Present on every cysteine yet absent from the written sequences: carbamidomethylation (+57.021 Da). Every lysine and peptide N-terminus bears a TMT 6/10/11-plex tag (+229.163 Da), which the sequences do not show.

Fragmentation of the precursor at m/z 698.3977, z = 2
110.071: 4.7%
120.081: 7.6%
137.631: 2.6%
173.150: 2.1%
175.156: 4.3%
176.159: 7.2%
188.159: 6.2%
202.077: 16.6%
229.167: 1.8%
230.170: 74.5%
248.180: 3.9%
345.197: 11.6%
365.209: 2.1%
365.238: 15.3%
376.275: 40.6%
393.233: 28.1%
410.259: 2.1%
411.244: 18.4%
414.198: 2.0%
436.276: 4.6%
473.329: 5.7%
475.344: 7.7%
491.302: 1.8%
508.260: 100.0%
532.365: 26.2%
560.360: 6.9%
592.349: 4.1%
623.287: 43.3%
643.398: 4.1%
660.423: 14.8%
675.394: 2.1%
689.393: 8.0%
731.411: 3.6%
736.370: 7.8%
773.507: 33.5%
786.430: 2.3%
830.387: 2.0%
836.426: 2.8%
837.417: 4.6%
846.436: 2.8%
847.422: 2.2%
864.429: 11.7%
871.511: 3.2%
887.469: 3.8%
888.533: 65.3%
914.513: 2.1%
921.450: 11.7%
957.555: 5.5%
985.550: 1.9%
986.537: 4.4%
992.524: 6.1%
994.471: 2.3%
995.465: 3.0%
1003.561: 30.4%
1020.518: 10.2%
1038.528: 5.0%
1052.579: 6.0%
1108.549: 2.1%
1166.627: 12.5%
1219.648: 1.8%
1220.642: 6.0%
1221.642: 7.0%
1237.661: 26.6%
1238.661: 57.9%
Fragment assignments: 230.17 [tag ion], 365.24 [a1], 376.28 [y1], 393.23 [b1], 414.20 [internal DIQG], 475.34 [y2], 508.26 [b2], 532.37 [y3], 623.29 [b3], 643.40 [y4-17], 660.42 [y4], 689.39 [parent-18^2], 736.37 [b4], 773.51 [y5], 864.43 [b5], 871.51 [y6-17], 888.53 [y6], 921.45 [b6], 985.55 [y7-18], 986.54 [y7-17], 992.52 [a7], 1003.56 [y7], 1020.52 [b7]
Best candidate: YN[Deamidated]DIQGVK, high, 99%
Modified residues: deamidation on N2
Elemental formula: C57[13C]8H104N12[15N]2O19
Calculated mass: 1394.7811 Da
Precursor error: -0.2 ppm
Intensity explained: 66%
Backbone bonds with an ion: 7 of 7
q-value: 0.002
Neutral mass: 1394.781 Da
Residues whose order the peaks leave open: none

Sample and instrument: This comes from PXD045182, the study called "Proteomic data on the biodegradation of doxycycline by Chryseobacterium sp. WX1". The sample derives from Chryseobacterium sp. P567. Experimental condition: strain: WX1; material: cells; time: 24 h; medium: doxycycline degradation medium. The protease used was trypsin. How were the spectra acquired? On Orbitrap Exploris 480, using HCD.